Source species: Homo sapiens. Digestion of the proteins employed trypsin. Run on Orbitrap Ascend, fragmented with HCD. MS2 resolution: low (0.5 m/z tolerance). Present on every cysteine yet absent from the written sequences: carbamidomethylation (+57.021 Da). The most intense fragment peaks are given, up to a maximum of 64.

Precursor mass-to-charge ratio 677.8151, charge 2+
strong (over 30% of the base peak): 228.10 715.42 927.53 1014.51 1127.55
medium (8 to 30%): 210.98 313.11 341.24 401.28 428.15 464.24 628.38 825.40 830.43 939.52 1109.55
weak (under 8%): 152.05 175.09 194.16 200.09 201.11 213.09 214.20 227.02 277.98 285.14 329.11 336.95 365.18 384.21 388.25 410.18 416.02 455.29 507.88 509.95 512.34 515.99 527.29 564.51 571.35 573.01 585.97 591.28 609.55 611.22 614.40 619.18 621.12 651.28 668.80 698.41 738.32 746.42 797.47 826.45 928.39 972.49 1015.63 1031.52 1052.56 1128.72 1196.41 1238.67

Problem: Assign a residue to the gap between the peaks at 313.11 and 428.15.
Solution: Observed difference: 115.04. Matching residue: aspartate (D). Residue mass: 115.03.

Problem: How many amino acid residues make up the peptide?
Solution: The peptide is 12 residues long.

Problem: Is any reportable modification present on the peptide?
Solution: Yes. On the peptide: a heavy SILAC label on R12.

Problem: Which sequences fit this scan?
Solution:
* TGSGLNSFYDQR[Label:13C(6)15N(4)] | very high

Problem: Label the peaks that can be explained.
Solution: b(9) (927.53), a(10) (1014.51), b(3)-H2O (228.10), y(7) (939.52), y(2) (313.11), y(6) (825.40), y(9) (1109.55), y(3) (428.15), b(9) iso1 (928.39), y(4) (591.28), y(3)-H2O (410.18), b(6)-H2O (512.34), a(5) (388.25), y(5) (738.32), b(4)-H2O (285.14), y(6) iso1 (826.45), b(8)-H2O (746.42), y(8) (1052.56)